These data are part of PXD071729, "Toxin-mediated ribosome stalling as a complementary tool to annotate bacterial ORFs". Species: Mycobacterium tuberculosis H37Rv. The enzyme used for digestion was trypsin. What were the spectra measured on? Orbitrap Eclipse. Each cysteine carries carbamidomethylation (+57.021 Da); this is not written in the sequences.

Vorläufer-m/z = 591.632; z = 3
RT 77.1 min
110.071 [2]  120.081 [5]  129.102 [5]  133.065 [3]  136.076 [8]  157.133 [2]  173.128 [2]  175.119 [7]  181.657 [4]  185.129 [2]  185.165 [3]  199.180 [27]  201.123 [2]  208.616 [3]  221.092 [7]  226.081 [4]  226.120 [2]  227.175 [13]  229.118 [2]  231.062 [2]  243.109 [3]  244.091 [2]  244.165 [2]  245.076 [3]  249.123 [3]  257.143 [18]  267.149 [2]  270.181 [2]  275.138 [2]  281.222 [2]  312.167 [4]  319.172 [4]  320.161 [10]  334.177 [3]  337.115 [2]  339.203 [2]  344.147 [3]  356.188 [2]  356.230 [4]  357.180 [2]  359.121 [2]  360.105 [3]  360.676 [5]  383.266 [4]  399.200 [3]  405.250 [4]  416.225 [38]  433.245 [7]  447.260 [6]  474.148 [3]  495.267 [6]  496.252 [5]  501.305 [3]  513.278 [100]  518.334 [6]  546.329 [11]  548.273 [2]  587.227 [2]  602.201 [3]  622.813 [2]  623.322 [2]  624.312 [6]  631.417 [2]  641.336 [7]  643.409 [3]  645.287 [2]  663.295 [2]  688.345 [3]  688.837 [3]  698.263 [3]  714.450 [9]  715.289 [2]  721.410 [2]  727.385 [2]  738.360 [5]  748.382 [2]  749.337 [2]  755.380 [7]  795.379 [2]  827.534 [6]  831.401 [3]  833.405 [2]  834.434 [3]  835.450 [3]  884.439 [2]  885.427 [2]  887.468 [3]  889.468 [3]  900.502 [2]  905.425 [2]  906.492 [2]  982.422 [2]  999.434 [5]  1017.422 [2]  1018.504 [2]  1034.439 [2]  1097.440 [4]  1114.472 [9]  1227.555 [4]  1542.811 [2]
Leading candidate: LLYGVIDDENQPPGSR (high)
Modified residues: none
Elemental formula: C77H121N21O27
Intensity explained: 71%
Bond coverage: 11 of 15
From protein: ESX-5 secretion-associated protein EspG5 (espG5, O53943)
Protein's organism: Mycobacterium tuberculosis
Identified fragments:
imm. Y	136.076
y1	175.119
a2	199.180
internal-ID-CO	201.123
y4^2	208.616
internal-YG	221.092
internal-EN-H2O	226.081
internal-QP	226.120
b2	227.175
internal-ID	229.118
internal-DD	231.062
internal-NQ	243.109
internal-EN	244.091
internal-DE	245.076
y5^2	257.143
internal-GVI	270.181
y6-H2O^2	312.167
y3	319.172
internal-YGV	320.161
internal-LYG	334.177
internal-IDD	344.147
internal-DEN	359.121
internal-DDE	360.105
y4-NH3	399.200
y4	416.225
internal-LYGV	433.245
b4	447.260
internal-DDEN	474.148
y5-H2O	495.267
y5-NH3	496.252
y5	513.278
a5	518.334
b5	546.329
y6-H2O	623.322
y6-NH3	624.312
y6	641.336
y7-NH3	738.360
y7	755.380
b8	889.468
y9-NH3	982.422
b9	1018.504
y10-NH3	1097.440
y10	1114.472
y11	1227.555